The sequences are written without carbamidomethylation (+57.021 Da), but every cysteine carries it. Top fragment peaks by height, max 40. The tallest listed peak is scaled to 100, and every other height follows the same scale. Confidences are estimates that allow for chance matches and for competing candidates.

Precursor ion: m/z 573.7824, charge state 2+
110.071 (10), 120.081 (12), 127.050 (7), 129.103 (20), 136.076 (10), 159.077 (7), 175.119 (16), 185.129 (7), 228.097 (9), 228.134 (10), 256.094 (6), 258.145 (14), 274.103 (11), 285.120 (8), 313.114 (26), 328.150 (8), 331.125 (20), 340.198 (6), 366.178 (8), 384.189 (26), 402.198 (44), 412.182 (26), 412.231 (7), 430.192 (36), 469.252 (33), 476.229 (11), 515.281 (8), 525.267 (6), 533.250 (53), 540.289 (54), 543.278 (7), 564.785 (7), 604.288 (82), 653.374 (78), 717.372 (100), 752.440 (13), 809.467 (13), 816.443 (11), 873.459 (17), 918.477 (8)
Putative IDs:
1. DGTGVIAGGPM[+15.9949]R 0.99
Modified residues: oxidation on M11; Calculated monoisotopic mass: 1145.5499 Da; Precursor mass error: +0.3 ppm; Cleavages seen: 7 of 11; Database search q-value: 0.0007; Organism: Burkholderia thailandensis; Neutral mass: 1145.550 Da; Order not shown by the fragments: D1-T3, G9-M11
Explained peaks: y1+ = 175.119, y4+ = 476.229, y5+ = 533.250, y6+ = 604.288, y7+ = 717.372, y8+ = 816.443, y9+ = 873.459, b3+ = 274.103, b4+ = 331.125, b5+ = 430.192, b6+ = 543.278, y4-CH4SO+ = 412.231, y5-CH4SO+ = 469.252, y6-CH4SO+ = 540.289, y7-CH4SO+ = 653.374, y8-CH4SO+ = 752.440, y9-CH4SO+ = 809.467, b3-H2O+ = 256.094, b4-H2O+ = 313.114, b5-H2O+ = 412.182, b6-H2O+ = 525.267, a5+ = 402.198, a6+ = 515.281, int(GT) = 159.077, int(IA) = 185.129, int(TGV) = 258.145

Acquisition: Organisms in this study: Homo sapiens and Burkholderia thailandensis. Sample conditions: extract: total lysate (input); fraction: gel band 9. The peptides come from proteins digested with trypsin. What were the spectra measured on? Q Exactive.